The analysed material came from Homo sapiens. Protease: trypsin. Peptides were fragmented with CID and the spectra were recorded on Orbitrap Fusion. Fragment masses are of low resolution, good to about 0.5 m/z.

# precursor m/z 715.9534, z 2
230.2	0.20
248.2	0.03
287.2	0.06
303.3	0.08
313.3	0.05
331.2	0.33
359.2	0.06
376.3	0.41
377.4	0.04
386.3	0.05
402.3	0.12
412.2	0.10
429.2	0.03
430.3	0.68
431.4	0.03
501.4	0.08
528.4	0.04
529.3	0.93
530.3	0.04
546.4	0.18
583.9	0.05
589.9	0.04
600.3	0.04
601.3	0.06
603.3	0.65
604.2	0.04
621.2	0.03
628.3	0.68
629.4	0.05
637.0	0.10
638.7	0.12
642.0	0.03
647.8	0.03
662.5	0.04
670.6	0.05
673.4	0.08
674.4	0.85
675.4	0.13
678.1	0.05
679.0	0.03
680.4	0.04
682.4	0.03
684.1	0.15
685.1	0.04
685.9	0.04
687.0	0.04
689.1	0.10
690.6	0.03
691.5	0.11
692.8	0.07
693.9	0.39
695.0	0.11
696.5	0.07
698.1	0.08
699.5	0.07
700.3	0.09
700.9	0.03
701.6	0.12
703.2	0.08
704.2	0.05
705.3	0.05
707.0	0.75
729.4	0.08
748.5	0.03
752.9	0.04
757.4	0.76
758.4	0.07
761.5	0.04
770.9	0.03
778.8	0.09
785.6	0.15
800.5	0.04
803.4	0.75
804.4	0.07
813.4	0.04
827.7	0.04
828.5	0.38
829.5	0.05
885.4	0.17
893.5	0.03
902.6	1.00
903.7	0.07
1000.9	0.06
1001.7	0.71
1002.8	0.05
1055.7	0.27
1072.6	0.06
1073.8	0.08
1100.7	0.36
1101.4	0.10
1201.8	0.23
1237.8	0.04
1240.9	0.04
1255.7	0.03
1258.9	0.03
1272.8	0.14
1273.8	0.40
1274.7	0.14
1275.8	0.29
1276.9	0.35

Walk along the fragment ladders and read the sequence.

Precursor neutral mass is 1429.892 Da (m/z 715.9534, charge state 2+).

y ladder, starting at 19.018 for water plus a proton, read from the C-terminus:
y1 376.3: +357.3 = K(+229.16)
y? 546.4: +170.1 = perhaps A + V, or G + L/I (order unknown)
y? 603.3: +56.9 = G
y? 674.4: +71.1 = A
y? 803.4: +129.0 = E
y? 902.6: +99.2 = V
y? 1001.7: +99.1 = V
y? 1100.7: +99.0 = V
Subtract the last y ion from the whole peptide (MH+): 330.2 = T with the terminal +229.16

b series (read from the N-terminus; start 1.007, a proton):
b1 331.2: +330.2 = T with the terminal +229.16
b2 430.3: +99.1 = V
b3 529.3: +99.0 = V
b4 628.3: +99.0 = V
b5 757.4: +129.1 = E
b6 828.5: +71.1 = A
b7 885.4: +56.9 = G
b? 1055.7: +170.3 = perhaps A + V, or G + L/I (order unknown)
From the last b ion up to MH+ less water: 357.2 = K(+229.16)

Combined: [+229.1629]-TVVVEAG[gap 170.3]K[+229.1629]. These steps give only the mass of each gap.

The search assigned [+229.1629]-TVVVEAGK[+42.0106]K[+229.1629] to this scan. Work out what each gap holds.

170.3 = K[+42.0106] (calculated 170.106)
The peptide's calculated mass is 1429.891 Da.

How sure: 99%
Fragment assignments: 376.3 is y(1)+, 546.4 is y(2)+, 603.3 is y(3)+, 674.4 is y(4)+, 803.4 is y(5)+, 902.6 is y(6)+, 1001.7 is y(7)+, 1100.7 is y(8)+, 331.2 is b(1)+, 430.3 is b(2)+, 529.3 is b(3)+, 628.3 is b(4)+, 757.4 is b(5)+, 828.5 is b(6)+, 885.4 is b(7)+, 1055.7 is b(8)+, 359.2 is y(1)-NH3+, 785.6 is y(5)-H2O+, 412.2 is b(2)-H2O+, 303.3 is a(1)+, 501.4 is a(3)+, 729.4 is a(5)+, 402.3 is a(2)+ or y(5)++, 707.0 is parent-H2O++, 377.4 is y(1)+ 13C, 431.4 is b(2)+ 13C, 530.3 is b(3)+ 13C, 604.2 is y(3)+ 13C, 629.4 is b(4)+ 13C, 675.4 is y(4)+ 13C, 758.4 is b(5)+ 13C, 804.4 is y(5)+ 13C, 829.5 is b(6)+ 13C, 903.7 is y(6)+ 13C, 1002.8 is y(7)+ 13C